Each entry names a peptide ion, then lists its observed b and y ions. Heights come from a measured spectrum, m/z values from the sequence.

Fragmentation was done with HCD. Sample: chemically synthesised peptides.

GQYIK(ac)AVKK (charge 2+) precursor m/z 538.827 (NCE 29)
mz[891.566]=100 = y7
mz[802.446]=7 = b7
mz[728.503]=50 = y6
mz[703.377]=5 = b6
mz[632.340]=4 = b5
mz[615.419]=48 = y5
mz[510.316]=3 = y8++
mz[462.235]=4 = b4
mz[446.287]=52 = y7++
mz[445.313]=17 = y4
mz[374.276]=7 = y3
mz[364.755]=2 = y6++
mz[349.151]=28 = b3
mz[275.208]=17 = y2
mz[186.087]=80 = b2
mz[147.113]=17 = y1

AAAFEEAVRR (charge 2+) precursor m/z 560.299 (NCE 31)
mz[977.516]=6 = y8
mz[945.479]=24 = b9
mz[906.479]=8 = y7
mz[759.411]=12 = y6
mz[630.368]=8 = y5
mz[619.272]=10 = b6
mz[524.780]=14 = y9++
mz[501.326]=12 = y4
mz[489.262]=36 = y8++
mz[453.743]=18 = y7++
mz[430.288]=4 = y3
mz[361.187]=6 = b4
mz[315.688]=20 = y5++
mz[214.119]=26 = b3
mz[175.119]=100 = y1
mz[143.081]=26 = b2

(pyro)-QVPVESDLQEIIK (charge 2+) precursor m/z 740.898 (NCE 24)
mz[1221.600]=1 = b11
mz[1173.636]=2 = y10
mz[1108.516]=2 = b10
mz[1074.568]=13 = y9
mz[945.525]=18 = y8
mz[858.493]=5 = y7
mz[851.415]=1 = b8
mz[743.466]=3 = y6
mz[738.330]=1 = b7
mz[635.848]=100 = y11++
mz[630.382]=3 = y5
mz[623.304]=1 = b6
mz[536.271]=4 = b5
mz[502.324]=3 = y4
mz[407.229]=6 = b4
mz[373.281]=1 = y3
mz[308.160]=5 = b3
mz[260.197]=4 = y2
mz[147.113]=4 = y1

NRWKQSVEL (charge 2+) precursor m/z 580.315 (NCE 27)
mz[899.485]=68 = b7
mz[889.478]=9 = y7
mz[800.416]=15 = b6
mz[713.384]=40 = b5
mz[703.398]=5 = y6
mz[585.326]=36 = b4
mz[514.767]=100 = b8++
mz[457.231]=16 = b3
mz[450.246]=40 = b7++
mz[400.712]=8 = b6++
mz[360.213]=6 = y3
mz[271.151]=19 = b2
mz[261.145]=22 = y2
mz[132.102]=12 = y1

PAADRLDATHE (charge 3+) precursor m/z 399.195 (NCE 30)
mz[956.443]=2 = y8
mz[911.458]=3 = b9
mz[810.410]=6 = b8
mz[739.373]=3 = b7
mz[572.231]=4 = y5
mz[549.762]=100 = y10++
mz[514.244]=44 = y9++
mz[511.262]=3 = b5
mz[478.725]=3 = y8++
mz[457.204]=8 = y4
mz[456.233]=6 = b9++
mz[421.212]=11 = y7++
mz[405.709]=7 = b8++
mz[386.167]=5 = y3
mz[370.190]=9 = b7++
mz[355.161]=3 = b4
mz[285.119]=49 = y2
mz[256.135]=3 = b5++
mz[240.134]=5 = b3
mz[169.097]=24 = b2
mz[148.060]=15 = y1

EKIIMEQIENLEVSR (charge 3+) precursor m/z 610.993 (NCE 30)
mz[1228.624]=6 = b10
mz[1114.581]=4 = b9
mz[1087.574]=4 = y9
mz[985.539]=16 = b8
mz[959.516]=32 = y8
mz[872.455]=45 = b7
mz[846.432]=100 = y7
mz[744.396]=13 = b6
mz[717.389]=92 = y6
mz[614.816]=2 = b10++
mz[603.346]=40 = y5
mz[493.273]=2 = b8++
mz[490.262]=91 = y4
mz[484.313]=14 = b4
mz[436.731]=6 = b7++
mz[371.229]=13 = b3
mz[361.219]=43 = y3
mz[302.177]=4 = y5++
mz[262.151]=20 = y2
mz[258.145]=8 = b2
mz[175.119]=11 = y1

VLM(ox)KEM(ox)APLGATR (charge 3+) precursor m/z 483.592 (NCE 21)
mz[835.405]=11 = b7
mz[764.368]=2 = b6
mz[685.399]=2 = y7
mz[675.349]=36 = y12++
mz[618.807]=100 = y11++
mz[614.362]=30 = y6
mz[587.304]=5 = b11++
mz[545.290]=10 = y10++
mz[523.275]=6 = b9++
mz[517.309]=10 = y5
mz[466.733]=11 = b8++
mz[418.206]=17 = b7++
mz[404.225]=30 = y4
mz[382.688]=5 = b6++
mz[360.195]=2 = b3
mz[347.204]=2 = y3
mz[343.203]=3 = y7++
mz[307.685]=39 = y6++
mz[213.160]=18 = b2

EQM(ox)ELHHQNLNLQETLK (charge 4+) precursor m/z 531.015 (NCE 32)
mz[921.388]=4 = b7
mz[845.473]=26 = y7
mz[816.383]=1 = b13++
mz[784.329]=3 = b6
mz[752.354]=19 = b12++
mz[731.430]=46 = y6
mz[695.812]=66 = b11++
mz[638.791]=37 = b10++
mz[618.346]=74 = y5
mz[582.249]=79 = b9++
mz[525.227]=9 = b8++
mz[501.905]=1 = b12+++
mz[490.287]=100 = y4
mz[464.210]=4 = b11+++
mz[461.198]=3 = b7++
mz[405.144]=1 = b3
mz[388.501]=4 = b9+++
mz[366.219]=10 = y6++
mz[361.245]=40 = y3
mz[309.676]=4 = y5++
mz[260.197]=28 = y2
mz[258.108]=13 = b2
mz[147.113]=43 = y1

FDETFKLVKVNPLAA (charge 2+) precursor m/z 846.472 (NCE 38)
mz[1321.715]=10 = b11
mz[1207.672]=11 = b10
mz[980.509]=44 = b8
mz[924.588]=8 = y9
mz[881.440]=37 = b7
mz[709.888]=11 = b12++
mz[661.361]=11 = b11++
mz[640.261]=15 = b5
mz[493.193]=34 = b4
mz[392.145]=38 = b3
mz[371.229]=40 = y4
mz[263.103]=100 = b2
mz[161.092]=10 = y2